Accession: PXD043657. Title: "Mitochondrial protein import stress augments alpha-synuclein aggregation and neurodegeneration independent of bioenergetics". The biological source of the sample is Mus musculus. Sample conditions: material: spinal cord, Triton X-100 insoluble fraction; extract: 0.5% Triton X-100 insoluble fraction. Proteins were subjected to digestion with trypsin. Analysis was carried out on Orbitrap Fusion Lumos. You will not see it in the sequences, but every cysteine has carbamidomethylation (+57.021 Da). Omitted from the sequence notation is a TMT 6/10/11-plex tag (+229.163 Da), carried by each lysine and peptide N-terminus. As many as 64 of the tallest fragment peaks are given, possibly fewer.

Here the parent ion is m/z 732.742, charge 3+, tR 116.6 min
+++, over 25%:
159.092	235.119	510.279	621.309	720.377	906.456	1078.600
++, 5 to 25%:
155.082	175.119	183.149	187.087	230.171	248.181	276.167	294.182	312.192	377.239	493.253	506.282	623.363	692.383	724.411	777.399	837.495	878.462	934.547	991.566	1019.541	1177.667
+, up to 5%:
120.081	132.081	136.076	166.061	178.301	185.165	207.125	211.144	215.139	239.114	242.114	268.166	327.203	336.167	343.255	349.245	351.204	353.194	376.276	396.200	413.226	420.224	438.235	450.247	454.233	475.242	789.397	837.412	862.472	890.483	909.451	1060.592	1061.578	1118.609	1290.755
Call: FEDVWIVSGPLTLPHTR, 99%
Modifications: only the fixed ones
Chemical formula: C100[13C]4H159N24[15N]O27
Theoretical neutral mass: 2195.1942 Da
Matched intensity: 89%
Protein match: Nuclease EXOG, mitochondrial (Exog, Q8C163)
Residues: 189-205
Species: Mus musculus
Observed mass: 2195.204 Da
Residues whose order the peaks leave open: none
Peak annotations: Imm-F = 120.081; int GP = 155.082; Imm-W = 159.092; y1+ = 175.119; int PL-CO = 183.149; int PH-CO = 207.125; int PL = 211.144; int LT = 215.139; tag ion = 230.171; int PH = 235.119; int HT = 239.114; int SGP = 242.114; int GPL = 268.166; y2+ = 276.167; int PLT-H2O = 294.182; int PLT = 312.192; int PHT = 336.167; a1+ = 349.245; b1+ = 377.239; y3-NH3+ = 396.200; y3+ = 413.226; y4-NH3+ = 493.253; b2+ = 506.282; y4+ = 510.279; b3+ = 621.309; y5+ = 623.363; a4+ = 692.383; b4+ = 720.377; y6+ = 724.411; y7+ = 837.495; a5+ = 878.462; b5+ = 906.456; y8+ = 934.547; y9+ = 991.566; b6+ = 1019.541; y10-H2O+ = 1060.592; y10-NH3+ = 1061.578; y10+ = 1078.600; b7+ = 1118.609; y11+ = 1177.667; y12+ = 1290.755